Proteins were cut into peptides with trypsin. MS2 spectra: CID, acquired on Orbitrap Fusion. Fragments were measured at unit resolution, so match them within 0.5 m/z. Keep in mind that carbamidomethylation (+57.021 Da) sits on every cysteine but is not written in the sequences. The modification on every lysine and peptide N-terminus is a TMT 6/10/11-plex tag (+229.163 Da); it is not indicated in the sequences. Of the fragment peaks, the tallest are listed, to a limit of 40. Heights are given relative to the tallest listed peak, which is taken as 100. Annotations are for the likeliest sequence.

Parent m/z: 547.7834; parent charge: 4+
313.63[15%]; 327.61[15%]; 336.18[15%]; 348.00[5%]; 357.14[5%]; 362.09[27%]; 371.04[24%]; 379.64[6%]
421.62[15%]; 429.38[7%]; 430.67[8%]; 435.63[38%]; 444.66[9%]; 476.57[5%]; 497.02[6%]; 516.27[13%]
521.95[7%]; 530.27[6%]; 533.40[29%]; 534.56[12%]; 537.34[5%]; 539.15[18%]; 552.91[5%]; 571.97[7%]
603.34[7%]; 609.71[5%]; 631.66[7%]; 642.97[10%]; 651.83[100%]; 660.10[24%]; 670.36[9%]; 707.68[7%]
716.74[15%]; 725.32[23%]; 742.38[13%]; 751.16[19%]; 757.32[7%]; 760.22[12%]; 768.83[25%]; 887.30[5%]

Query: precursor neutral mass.
2187.104 Da, from (m/z − 1.00728) × 4.

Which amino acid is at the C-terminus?
Arginine, R.

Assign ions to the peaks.
533.40: y5 | 670.36: y6 +H | 757.32: y7 +S | 435.63: y8++ +L | 651.83: y12++ | 725.32: y13++ +F | 768.83: y14++ +S | 429.38: b2 +AQ | 516.27: b3 +S | 887.30: b6 +HSF | 660.10: b10++ | 760.22: b12++ +LS | 534.56: y5 13C

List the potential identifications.
AQSHSFPNYGLSHGLTSR
Probability: 99%

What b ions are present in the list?
b2, b3, b6, b10 and b12.

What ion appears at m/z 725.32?
Assignment for m/z 725.32: y13++, i.e. the last 13 residues (FPNYGLSHGLTSR), charge 2+.

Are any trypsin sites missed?
Zero.